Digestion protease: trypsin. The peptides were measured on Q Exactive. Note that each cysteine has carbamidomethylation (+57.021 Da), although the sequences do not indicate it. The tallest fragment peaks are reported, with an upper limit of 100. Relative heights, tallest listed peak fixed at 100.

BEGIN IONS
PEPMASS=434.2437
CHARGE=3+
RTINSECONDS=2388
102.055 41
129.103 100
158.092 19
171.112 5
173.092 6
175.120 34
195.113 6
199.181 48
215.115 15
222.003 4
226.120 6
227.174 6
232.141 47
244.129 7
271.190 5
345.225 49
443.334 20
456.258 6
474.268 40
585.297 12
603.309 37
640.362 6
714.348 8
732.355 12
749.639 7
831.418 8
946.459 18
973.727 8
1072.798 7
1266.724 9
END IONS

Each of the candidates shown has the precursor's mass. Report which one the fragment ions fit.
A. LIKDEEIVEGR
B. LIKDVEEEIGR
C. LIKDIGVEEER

B = LIKDVEEEIGR. The b and y ion matches total 5 for A, 9 for B and 4 for C.

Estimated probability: 0.99
Ion assignments: E immonium at 102.055, y1-NH3 at 158.092, internal-IG at 171.112, y1 at 175.120, a2 at 199.181, y2-NH3 at 215.115, b2 at 227.174, y2 at 232.141, internal-KD at 244.129, y3 at 345.225, y4-H2O at 456.258, y4 at 474.268, y5-H2O at 585.297, y5 at 603.309, y6-H2O at 714.348, y6 at 732.355, y7 at 831.418, y8 at 946.459